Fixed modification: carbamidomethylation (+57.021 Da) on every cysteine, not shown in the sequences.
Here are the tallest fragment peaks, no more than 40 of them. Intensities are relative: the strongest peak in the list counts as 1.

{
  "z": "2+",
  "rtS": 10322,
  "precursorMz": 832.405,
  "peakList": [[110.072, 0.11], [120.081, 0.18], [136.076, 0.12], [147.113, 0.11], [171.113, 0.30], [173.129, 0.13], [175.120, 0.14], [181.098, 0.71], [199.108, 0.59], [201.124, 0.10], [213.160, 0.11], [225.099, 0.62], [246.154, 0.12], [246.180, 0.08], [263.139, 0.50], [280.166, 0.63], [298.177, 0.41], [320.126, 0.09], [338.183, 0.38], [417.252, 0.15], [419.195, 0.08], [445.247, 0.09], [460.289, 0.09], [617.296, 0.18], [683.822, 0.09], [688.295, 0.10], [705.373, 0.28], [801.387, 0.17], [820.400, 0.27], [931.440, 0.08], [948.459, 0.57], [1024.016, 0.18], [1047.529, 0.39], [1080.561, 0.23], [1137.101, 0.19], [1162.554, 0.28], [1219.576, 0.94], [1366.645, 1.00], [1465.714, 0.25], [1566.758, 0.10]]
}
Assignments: 120.08 imm. F | 171.11 a2 | 173.13 TV-CO internal | 175.12 y1 | 181.10 b2-H2O | 199.11 b2 | 201.12 TV internal | 246.15 y2 | 280.17 b3-H2O | 298.18 b3 | 320.13 FGD internal | 417.25 a4 | 419.20 VFGD internal | 445.25 b4 | 460.29 y4 | 617.30 b6 | 683.82 y12++ | 705.37 y6 | 820.40 y7 | 931.44 y8-NH3 | 948.46 y8 | 1047.53 y9 | 1162.55 y10 | 1219.58 y11 | 1366.65 y12 | 1465.71 y13 | 1566.76 y14
Peptide call: PTVFGDVQDNMTIAR
Certainty: very high
Mods: none
Molecular formula: C71H114N20O24S
Intensity explained: 74%
Backbone bonds with an ion: 12 of 14
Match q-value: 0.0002
Protein match: aldehyde dehydrogenase (NAD(+)) (ALDH2, A0A8V1ABW8)
Organism: Gallus gallus
Precursor neutral mass: 1662.795 Da
Specificity: one end was not made by the enzyme
Residues whose order the peaks leave open: N10-M11, T12-I13

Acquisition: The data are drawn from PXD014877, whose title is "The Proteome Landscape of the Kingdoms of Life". Experimental condition: organism: Gallus gallus; fraction: high-pH fraction 7. Proteins were subjected to digestion with trypsin. Instrument: Q Exactive, HCD.